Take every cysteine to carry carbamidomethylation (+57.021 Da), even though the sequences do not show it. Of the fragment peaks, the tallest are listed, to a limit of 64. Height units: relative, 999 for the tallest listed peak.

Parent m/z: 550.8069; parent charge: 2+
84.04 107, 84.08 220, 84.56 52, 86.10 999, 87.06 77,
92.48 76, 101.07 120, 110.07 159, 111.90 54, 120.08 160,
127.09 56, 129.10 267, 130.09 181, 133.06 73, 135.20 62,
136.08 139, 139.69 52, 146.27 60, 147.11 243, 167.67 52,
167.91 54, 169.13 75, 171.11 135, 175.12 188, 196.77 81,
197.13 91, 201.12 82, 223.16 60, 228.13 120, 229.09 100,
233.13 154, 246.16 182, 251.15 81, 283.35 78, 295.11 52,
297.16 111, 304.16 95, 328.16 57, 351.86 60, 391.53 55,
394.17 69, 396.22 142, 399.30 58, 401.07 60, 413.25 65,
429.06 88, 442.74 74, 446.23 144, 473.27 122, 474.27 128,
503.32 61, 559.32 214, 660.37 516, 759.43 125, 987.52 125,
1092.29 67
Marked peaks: 175.12 [y1 +R] | 246.16 [y2 +A] | 446.23 [y4 +AE] | 559.32 [y5 +L] | 660.37 [y6 +T] | 759.43 [y7 +V] | 987.52 [y10 +GGN] | 171.11 [b2 +LG] | 228.13 [b3 +G] | 229.09 [int. GGN] | 328.16 [int. GGNV] | 84.04 [E-H2O immonium] | 86.10 [L/I immonium] | 87.06 [N immonium]
Rank 1: LGGNVTLAEAR
Est. probability: 99%
Other candidates: none found
Elemental formula: C46H81N15O16
Mass error: +0.6 ppm
Explained intensity: 43%
Cleavages seen: 9 of 10
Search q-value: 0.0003
Protein match: Epithelial stromal interaction 1 (epsti1, A0A8P4GIY3)
Protein positions: 105-115
Taxon: Dicentrarchus labrax
Residues whose order the peaks leave open: A8-E9

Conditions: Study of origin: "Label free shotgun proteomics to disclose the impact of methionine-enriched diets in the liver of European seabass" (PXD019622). Sample species: Dicentrarchus labrax. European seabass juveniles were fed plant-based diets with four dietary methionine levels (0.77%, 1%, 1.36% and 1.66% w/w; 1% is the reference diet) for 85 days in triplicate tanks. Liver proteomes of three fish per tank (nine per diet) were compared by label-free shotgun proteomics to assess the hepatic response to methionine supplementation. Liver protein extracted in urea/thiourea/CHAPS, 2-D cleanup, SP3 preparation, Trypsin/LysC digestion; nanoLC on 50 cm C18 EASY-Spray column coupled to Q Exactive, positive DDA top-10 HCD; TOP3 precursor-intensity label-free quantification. Sample details: material: liver; time: 85 days of feeding. For digestion, trypsin was used. The spectra were recorded on Q Exactive.